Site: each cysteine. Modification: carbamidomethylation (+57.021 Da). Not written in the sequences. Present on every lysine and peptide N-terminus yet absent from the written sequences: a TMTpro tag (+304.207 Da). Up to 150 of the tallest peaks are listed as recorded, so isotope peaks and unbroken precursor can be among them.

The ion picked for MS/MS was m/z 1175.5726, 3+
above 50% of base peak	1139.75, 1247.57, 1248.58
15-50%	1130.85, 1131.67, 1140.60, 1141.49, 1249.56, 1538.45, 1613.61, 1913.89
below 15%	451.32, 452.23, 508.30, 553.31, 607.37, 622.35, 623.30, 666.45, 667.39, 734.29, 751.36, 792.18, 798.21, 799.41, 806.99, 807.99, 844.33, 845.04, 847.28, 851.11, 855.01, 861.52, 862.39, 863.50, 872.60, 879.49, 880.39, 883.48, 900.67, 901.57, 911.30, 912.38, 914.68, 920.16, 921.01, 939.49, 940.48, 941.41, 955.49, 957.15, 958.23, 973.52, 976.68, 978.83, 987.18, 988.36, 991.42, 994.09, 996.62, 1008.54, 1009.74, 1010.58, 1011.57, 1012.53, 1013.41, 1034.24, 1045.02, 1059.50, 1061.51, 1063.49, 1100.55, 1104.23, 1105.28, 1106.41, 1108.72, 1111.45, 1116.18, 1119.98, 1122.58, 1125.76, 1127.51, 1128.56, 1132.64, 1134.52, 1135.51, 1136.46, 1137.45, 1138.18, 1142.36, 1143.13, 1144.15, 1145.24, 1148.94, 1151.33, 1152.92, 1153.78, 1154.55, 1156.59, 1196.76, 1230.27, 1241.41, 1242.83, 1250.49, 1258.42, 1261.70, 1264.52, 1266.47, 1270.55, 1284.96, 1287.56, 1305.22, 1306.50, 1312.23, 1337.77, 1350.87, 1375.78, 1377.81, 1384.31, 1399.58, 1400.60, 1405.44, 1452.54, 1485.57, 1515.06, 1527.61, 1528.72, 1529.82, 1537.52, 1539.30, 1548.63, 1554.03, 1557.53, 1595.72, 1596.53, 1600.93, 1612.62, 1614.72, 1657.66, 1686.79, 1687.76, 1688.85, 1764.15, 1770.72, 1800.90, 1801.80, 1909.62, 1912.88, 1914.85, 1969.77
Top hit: TFFGDDFIPNDILIGCEEEEQENGK
Confidence: 0.99
Elemental formula: C143[13C]14H236N32[15N]4O53S; Mass error: +0.3 ppm; Matched intensity: 39%; Cleavages seen: 14 of 24; From protein: DNA mismatch repair protein Msh6 (MSH6, P52701); Protein positions: 1102-1126; Species: Homo sapiens; Residues the ladder does not order: T1-F2, F3-F7, P9-I12, G15-E17
Labelled peaks: y17^2 = 1139.75 | b8 = 1247.57 | b8 13C = 1248.58 | y11 13C = 1613.61 | y11 = 1612.62 | y11^2 = 806.99 | y4 = 751.36 | b13^2 = 900.67 | y13^2 = 920.16 | b14 = 1912.88 | y1 = 451.32 | y5 = 879.49 | b7 = 1134.52 | y2 = 508.30 | y3 = 622.35 | b2 = 553.31 | b12 = 1686.79 | y7 = 1137.45 | y6 = 1008.54 | b12 13C = 1687.76 | y5 13C = 880.39 | y8 = 1266.47 | y6 13C = 1009.74 | y3 13C = 623.30 | y1 13C = 452.23

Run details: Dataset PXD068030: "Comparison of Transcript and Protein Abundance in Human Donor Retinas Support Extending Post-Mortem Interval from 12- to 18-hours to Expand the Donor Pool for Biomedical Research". Biological source: Homo sapiens. Sample details: material: retina (macular punch inferior to fovea); mixed in multiplex: post-mortem interval 12 h and 18 h, 7 donors; fraction: high pH fraction 24% acetonitrile. The proteins were cleaved with trypsin. For these measurements the instrument was Orbitrap Eclipse and fragmentation was done by CID. MS2 resolution: low (0.5 m/z tolerance).